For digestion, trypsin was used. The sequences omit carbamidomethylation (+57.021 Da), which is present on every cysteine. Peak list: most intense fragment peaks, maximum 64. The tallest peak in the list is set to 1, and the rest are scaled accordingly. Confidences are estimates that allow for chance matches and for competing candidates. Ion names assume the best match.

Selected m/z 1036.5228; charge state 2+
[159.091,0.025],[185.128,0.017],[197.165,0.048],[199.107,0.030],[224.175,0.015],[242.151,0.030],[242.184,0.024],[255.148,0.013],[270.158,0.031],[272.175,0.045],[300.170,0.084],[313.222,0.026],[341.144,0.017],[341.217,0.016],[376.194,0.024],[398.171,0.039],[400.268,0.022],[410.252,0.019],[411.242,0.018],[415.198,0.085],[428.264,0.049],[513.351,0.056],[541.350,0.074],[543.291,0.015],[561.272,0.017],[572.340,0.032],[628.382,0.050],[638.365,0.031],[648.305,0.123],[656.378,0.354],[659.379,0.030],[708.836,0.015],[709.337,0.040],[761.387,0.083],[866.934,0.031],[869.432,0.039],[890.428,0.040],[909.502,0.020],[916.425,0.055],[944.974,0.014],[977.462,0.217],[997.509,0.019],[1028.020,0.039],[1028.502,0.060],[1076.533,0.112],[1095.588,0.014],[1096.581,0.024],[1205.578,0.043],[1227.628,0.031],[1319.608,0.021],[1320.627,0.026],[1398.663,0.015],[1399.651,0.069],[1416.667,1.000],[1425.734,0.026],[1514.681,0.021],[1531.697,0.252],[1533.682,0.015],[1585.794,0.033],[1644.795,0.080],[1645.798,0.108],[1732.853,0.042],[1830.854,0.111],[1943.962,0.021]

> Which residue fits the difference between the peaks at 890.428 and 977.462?
The gap comes to 87.034. The residue that fits is serine (S), residue mass 87.032.

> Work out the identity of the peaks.
imm. W 159.091
b2-H2O 224.175
b2 242.184
internal-IW-CO 272.175
internal-IW 300.170
internal-PNE 341.144
y3 376.194
a3 400.268
b3-H2O 410.252
b3-NH3 411.242
internal-WLD 415.198
b3 428.264
a4 513.351
b4 541.350
y5 561.272
a5 628.382
b5-H2O 638.365
y6 648.305
b5 656.378
y13++ 708.836
y7 761.387
y8 890.428
y9 977.462
prec-NH3++ 1028.020
y10 1076.533
b9 1095.588
y11 1205.578
y12 1319.608
y13-H2O 1398.663
y13-NH3 1399.651
y13 1416.667
y14-NH3 1514.681
y14 1531.697
y15 1644.795
y15 13C 1645.798
y16 1830.854
y17 1943.962

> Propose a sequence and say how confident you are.
KIWLDPNEVSEISNANSR, 99%

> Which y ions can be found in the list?
y3, y5, y6, y7, y8, y9, y10, y11, y12, y13, y14, y15, y16 and y17.

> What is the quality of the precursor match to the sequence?
With a calculated m/z of 1036.5240, the error comes to -1.2 ppm.

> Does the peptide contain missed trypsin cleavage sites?
n = 1; after K1.

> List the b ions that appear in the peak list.
b2, b3, b4, b5 and b9.